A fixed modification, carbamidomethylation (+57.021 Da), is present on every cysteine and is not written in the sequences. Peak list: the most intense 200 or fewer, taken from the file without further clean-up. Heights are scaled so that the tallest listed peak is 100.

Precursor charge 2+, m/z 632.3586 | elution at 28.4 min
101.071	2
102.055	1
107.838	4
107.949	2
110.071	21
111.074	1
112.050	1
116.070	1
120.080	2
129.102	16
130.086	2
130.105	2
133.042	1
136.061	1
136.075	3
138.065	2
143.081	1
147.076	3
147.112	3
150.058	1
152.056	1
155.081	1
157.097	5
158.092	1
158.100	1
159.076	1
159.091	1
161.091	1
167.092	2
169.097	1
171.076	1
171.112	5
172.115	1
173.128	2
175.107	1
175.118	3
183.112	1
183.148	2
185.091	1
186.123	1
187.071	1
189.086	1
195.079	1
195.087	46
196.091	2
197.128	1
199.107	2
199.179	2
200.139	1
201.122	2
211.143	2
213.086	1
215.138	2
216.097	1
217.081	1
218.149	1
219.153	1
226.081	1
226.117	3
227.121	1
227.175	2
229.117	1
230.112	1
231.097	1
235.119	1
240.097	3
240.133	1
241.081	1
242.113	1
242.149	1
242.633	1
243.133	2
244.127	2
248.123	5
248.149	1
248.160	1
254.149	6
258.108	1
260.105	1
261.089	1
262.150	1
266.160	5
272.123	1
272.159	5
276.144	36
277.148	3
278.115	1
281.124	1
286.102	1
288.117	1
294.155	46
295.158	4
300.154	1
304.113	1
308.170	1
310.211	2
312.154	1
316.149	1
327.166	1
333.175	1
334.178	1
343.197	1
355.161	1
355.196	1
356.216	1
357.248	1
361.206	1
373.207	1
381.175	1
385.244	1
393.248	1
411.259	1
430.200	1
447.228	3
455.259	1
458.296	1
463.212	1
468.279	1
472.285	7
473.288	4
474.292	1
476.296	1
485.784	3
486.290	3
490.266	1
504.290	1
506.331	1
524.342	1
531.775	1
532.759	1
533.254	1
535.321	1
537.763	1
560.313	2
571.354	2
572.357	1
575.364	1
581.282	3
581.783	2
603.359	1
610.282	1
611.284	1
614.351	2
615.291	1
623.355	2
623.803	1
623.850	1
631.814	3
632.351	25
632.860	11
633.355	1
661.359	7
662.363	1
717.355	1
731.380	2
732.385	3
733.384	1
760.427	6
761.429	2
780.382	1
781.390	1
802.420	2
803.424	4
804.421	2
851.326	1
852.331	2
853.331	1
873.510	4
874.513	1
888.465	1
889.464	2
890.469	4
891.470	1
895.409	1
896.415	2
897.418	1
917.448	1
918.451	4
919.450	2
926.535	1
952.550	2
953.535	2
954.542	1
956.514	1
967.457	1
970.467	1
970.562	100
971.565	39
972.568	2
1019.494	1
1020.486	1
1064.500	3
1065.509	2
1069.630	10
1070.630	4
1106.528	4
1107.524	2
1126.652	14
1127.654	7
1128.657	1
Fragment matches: 175.118 y1 +R; 447.228 y4 +SQG; 560.313 y5 +I; 661.359 y6 +T; 760.427 y7 +V; 873.510 y8 +L; 970.562 y9 +P; 485.784 y9(2+); 1069.630 y10 +V; 535.321 y10(2+); 1126.652 y11 +G; 195.087 b2 +HG; 294.155 b3 +V; 504.290 b5 +PL; 603.359 b6 +V; 158.092 y1-17; 430.200 y4-17; 952.550 y9-18; 953.535 y9-17; 276.144 b3-18; 167.092 a2; 266.160 a3; 476.296 a5; 575.364 a6; 623.355 prec-18(2+); 129.102 internal GV-28; 157.097 internal GV; 173.128 internal VT-28; 183.112 internal VT-18; 183.148 internal PL-28; 197.128 internal VP; 201.122 internal VT; 211.143 internal PL; 215.138 internal TI; 216.097 internal SQ; 254.149 internal GVP; 310.211 internal VPL; 411.259 internal PLVT; 524.342 internal PLVTI; 101.071 immonium Q; 110.071 immonium H; 111.074 immonium H+i; 130.105 internal GV-28+i; 158.100 internal GV+i; 196.091 b2+i; 277.148 b3-18+i; 295.158 b3+i; 486.290 y9(2+)+i; 662.363 y6+i; 761.429 y7+i; 874.513 y8+i; 954.542 y9-17+i; 971.565 y9+i; 972.568 y9+2i; 1070.630 y10+i; 1127.654 y11+i; 1128.657 y11+2i
Ranking:
1. HGVPLVTISQGR (confidence 0.99)
Modified residues: none
Molecular formula: C55H94N18O16
Monoisotopic mass: 1262.7095 Da
Error: -5.4 ppm
Bonds covered: 9 of 11
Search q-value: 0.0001
Neutral mass: 1262.703 Da
Peptide ends: one end was not made by the enzyme
Order not fixed by the main ion series: S9-G11

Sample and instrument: Organism(s): Actinia fragacea. Sample conditions: extract: SDT buffer protein extract, trypsin digest. The peptides come from proteins digested with trypsin. Fragmentation by HCD; spectra measured on Q Exactive HF.